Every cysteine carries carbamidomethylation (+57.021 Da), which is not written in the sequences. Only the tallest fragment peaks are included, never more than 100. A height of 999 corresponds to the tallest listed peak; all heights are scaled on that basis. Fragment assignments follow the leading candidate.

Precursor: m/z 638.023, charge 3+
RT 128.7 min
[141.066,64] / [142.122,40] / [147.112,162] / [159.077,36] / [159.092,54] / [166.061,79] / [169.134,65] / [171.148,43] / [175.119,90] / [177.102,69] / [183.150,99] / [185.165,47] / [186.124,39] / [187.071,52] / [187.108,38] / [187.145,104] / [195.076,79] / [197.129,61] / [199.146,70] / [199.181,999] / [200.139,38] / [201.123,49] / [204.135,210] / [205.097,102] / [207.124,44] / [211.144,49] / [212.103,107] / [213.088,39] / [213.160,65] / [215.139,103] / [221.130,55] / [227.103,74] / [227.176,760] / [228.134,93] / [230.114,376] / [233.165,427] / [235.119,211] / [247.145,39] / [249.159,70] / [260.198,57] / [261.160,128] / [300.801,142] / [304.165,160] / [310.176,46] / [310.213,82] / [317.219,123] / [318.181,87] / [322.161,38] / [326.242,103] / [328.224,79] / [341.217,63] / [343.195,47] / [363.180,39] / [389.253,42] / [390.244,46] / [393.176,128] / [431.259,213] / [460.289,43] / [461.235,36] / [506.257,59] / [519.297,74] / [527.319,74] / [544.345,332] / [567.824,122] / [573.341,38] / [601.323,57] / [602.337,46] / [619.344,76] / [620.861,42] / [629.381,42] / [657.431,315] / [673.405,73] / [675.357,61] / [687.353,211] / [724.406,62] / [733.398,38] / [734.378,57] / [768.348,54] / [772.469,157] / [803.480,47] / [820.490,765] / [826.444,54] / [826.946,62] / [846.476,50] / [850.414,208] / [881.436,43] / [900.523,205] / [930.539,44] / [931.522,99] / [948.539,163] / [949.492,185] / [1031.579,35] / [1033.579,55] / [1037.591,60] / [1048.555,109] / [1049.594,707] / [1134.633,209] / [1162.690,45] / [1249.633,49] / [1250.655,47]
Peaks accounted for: 175.119 is y1, 389.253 is y3, 460.289 is y4, 673.405 is y6, 772.469 is y7, 900.523 is y8, 1037.591 is y9, 519.297 is y9++, 1134.633 is y10, 567.824 is y10++, 724.406 is y13++, 826.444 is y15++, 261.160 is b2, 318.181 is b3, 186.124 is y3-H2O++, 233.165 is a2, 826.946 is y15++ 13C
Match: FLGFVVDPHQVNVAITR
Certainty: near certain
Other possibilities: -
Formula: C89H138N24O23; Bond coverage: 11 of 16; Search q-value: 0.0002; Observed mass: 1911.047 Da; Stretches of unproven order: F1-L2, V5-D7, N12-V13, I15-T16
Probably mixed in: LLTQYILNLGK (2+), giving 147.112 is y1, 204.135 is y2, 227.176 is b2, 317.219 is y3, 328.224 is b3, 431.259 is y4, 544.345 is y5, 619.344 is b5, 657.431 is y6, 820.490 is y7, 1049.594 is y9, 1162.690 is y10

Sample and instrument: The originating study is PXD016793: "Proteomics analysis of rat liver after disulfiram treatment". The specimen is from Rattus norvegicus. The sample: strain: Sprague-Dawley; material: liver; treatment: none (standard diet alone); dose: 0 mg/kg body weight; medium: standard diet; time: 12 weeks. Peptides were generated by digestion with trypsin. Tandem mass spectra were obtained on Q Exactive by means of HCD fragmentation.